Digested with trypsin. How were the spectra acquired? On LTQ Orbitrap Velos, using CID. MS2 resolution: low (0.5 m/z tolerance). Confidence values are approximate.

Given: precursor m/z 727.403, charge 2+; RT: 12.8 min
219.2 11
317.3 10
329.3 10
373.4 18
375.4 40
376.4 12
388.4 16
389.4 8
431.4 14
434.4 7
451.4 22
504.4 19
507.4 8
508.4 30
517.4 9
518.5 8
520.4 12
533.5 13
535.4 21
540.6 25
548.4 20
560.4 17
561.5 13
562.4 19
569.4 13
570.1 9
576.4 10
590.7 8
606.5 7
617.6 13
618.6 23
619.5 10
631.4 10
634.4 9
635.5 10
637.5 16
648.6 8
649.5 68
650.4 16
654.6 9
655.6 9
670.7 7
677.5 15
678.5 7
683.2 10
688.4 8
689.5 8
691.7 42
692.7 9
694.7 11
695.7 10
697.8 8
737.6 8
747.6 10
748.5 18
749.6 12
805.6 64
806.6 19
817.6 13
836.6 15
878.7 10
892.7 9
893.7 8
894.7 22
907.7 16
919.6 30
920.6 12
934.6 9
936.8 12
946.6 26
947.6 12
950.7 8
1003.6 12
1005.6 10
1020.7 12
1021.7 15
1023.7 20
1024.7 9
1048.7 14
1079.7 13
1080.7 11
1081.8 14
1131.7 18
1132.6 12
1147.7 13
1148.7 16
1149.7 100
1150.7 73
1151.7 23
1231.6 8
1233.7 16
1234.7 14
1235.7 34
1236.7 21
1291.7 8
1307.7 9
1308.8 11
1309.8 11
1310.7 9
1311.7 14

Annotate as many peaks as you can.
434.4 is y1-NH3+; 451.4 is y1+; 507.4 is a2+; 508.4 is y2+; 517.4 is b2-H2O+; 535.4 is b2+; 631.4 is b3-H2O+; 637.5 is y3+; 649.5 is b3+; 650.4 is b3+ isotope; 805.6 is y5+; 806.6 is y5+ isotope; 817.6 is b5+; 919.6 is y6+; 920.6 is y6+ isotope; 946.6 is b6+; 947.6 is b6+ isotope; 1003.6 is b7+; 1048.7 is y7+

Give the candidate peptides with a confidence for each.
(itraq8)-TENPAEGK(itraq8), probability 0.99

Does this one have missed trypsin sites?
It has none.